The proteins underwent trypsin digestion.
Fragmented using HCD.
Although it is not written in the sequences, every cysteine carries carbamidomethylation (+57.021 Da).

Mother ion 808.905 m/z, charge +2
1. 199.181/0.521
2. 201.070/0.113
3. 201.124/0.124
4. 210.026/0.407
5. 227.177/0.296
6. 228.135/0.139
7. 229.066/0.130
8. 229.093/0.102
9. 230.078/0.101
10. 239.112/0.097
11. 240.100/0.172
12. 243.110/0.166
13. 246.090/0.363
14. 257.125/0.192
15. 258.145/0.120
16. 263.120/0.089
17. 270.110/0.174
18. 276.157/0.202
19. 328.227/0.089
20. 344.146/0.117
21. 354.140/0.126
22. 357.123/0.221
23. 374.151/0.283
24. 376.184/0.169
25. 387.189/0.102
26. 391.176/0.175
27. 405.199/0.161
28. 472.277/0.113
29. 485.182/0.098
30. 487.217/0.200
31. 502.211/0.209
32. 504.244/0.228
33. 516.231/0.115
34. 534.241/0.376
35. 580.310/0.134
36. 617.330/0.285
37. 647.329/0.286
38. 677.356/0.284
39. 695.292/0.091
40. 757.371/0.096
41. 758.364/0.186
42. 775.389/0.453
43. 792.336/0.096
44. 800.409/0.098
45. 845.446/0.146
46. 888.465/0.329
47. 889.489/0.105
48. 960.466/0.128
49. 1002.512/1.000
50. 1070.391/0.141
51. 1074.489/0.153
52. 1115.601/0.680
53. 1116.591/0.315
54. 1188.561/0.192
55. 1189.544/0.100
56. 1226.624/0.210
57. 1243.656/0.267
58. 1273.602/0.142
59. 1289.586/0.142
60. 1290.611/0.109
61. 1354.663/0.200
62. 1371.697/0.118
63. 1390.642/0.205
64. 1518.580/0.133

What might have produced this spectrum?
MNQQINIQLEEEK [secure, 99%]

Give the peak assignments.
1002.512 is y8, 1115.601 is y9, 775.389 is y6, 534.241 is y4, 246.090 is b2, 888.465 is y7, 647.329 is y5, 677.356 is y11-18^2+, 374.151 is b3, 1243.656 is y10, 357.123 is b3-17, 1226.624 is y10-17, 502.211 is b4, 276.157 is y2, 1354.663 is y11-17, 257.125 is internal QQ, 758.364 is y6-17, 243.110 is internal NQ, 405.199 is y3, 228.135 is internal IN, 229.066 is b2-17, 258.145 is y2-18, 1371.697 is y11, 516.231 is y4-18, 387.189 is y3-18, 485.182 is b4-17, 757.371 is y6-18

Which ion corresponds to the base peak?
m/z 1002.512 represents y8, namely the last 8 residues (NIQLEEEK), charge 1+.

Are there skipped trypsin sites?
Missed sites: 0.

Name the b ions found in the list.
b2, b3 and b4.

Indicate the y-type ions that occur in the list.
y2, y3, y4, y5, y6, y7, y8, y9, y10 and y11.